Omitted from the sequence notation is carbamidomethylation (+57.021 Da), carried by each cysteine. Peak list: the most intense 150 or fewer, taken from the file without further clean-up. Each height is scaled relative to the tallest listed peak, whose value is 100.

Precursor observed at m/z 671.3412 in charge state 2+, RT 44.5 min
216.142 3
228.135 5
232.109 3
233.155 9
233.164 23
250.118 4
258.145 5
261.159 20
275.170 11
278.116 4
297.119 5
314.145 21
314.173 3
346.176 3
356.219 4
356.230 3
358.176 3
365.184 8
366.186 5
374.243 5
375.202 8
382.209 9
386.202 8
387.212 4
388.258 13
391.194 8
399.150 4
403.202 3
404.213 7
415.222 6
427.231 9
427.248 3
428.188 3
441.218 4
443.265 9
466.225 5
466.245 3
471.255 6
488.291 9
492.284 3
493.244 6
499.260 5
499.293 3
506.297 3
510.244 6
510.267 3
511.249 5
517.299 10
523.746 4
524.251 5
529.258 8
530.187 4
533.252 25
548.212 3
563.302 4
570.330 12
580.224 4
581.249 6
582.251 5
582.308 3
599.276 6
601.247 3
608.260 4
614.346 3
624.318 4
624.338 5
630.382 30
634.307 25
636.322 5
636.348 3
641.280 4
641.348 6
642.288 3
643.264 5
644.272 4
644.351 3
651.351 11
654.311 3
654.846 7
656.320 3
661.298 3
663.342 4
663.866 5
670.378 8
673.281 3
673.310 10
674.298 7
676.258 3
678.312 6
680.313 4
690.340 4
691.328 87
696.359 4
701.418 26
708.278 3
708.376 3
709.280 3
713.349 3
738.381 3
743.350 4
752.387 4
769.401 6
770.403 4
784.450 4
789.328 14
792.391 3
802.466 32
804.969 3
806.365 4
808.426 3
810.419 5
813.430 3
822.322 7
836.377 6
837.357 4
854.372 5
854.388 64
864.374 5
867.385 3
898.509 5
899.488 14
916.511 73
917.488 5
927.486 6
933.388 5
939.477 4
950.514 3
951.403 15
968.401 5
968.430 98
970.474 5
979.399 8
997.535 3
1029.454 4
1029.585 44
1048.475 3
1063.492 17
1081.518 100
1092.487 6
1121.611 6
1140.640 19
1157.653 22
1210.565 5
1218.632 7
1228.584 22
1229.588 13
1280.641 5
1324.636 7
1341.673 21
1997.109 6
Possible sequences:
* LFLNYGTEEQK - 0.99
PTMs: none | Chemical formula: C61H92N14O20 | Calculated monoisotopic mass: 1340.6612 Da | Error: +4.9 ppm | Matched intensity: 45% | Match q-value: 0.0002 | Protein: Short/branched chain specific acyl-CoA dehydrogenase, mitochondrial (EDS130_LOCUS19562, A0A814NEY7) | Measured neutral mass: 1340.668 Da
Ions assigned: 228.14 int LN | 233.16 a2 | 250.12 int NY-CO | 258.15 y2-NH3 | 261.16 b2 | 275.17 y2 | 278.12 int NY | 356.23 b3-H2O | 374.24 b3 | 375.20 int FLN | 386.20 y3-H2O | 404.21 y3 | 471.26 b4-NH3 | 488.29 b4 | 533.25 y4 | 634.31 y5 | 651.35 b5 | 673.31 y6-H2O | 674.30 y6-NH3 | 691.33 y6 | 708.38 b6 | 792.39 b7-NH3 | 836.38 y7-H2O | 837.36 y7-NH3 | 854.39 y7 | 951.40 y8-NH3 | 968.43 y8 | 1063.49 y9-H2O | 1081.52 y9 | 1210.57 y10-H2O | 1228.58 y10 | 1229.59 y10 13C | 1341.67 prec

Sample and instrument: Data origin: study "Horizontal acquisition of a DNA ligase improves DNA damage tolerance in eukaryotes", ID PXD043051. Sample species: Adineta vaga. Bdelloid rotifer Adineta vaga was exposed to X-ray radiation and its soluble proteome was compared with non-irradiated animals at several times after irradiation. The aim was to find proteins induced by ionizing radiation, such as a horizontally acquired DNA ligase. Sample details: material: whole animal soluble protein extract. The protein sample was treated with trypsin for digestion. Mass spectrometer used: timsTOF Pro.